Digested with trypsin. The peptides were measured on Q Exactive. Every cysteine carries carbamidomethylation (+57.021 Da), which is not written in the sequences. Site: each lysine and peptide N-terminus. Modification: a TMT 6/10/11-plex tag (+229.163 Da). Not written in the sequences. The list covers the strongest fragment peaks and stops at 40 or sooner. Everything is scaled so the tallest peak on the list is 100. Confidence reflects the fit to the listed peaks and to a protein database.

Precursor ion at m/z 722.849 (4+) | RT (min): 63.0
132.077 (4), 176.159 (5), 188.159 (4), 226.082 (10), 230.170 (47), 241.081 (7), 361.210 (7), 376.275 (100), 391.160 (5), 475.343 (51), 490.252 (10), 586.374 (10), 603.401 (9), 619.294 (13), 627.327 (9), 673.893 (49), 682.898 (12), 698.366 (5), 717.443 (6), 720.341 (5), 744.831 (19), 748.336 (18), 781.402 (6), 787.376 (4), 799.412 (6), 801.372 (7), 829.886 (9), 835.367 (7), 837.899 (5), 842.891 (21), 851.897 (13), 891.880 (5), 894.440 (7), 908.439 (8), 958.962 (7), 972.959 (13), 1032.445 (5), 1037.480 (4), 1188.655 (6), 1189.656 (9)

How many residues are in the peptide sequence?
A total of 20 residues.

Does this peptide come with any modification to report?
Yes, the peptide is modified: phosphorylation on S7.

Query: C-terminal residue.
Residue: lysine (K).

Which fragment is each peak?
{"376.275": "y1", "475.343": "y2", "230.170": "intact tag", "744.831": "b11-H3PO4++", "748.336": "b4", "851.897": "b13-H3PO4++", "619.294": "b3", "972.959": "b15-H3PO4++", "490.252": "b2", "586.374": "y3-NH3", "1189.656": "y8", "603.401": "y3", "908.439": "b14-H3PO4++", "835.367": "b5", "361.210": "b1", "801.372": "b12-H3PO4++", "717.443": "y4", "1032.445": "b7-H3PO4", "891.880": "b13-H2O++", "720.341": "a4", "1037.480": "b16-H3PO4++"}

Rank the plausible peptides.
MEEESQS(ph)QGRDLTLEENQVK, 0.95 / MEEES(ph)QSQGRDLTLEENQVK, 0.05
These differ only in where the modification sits.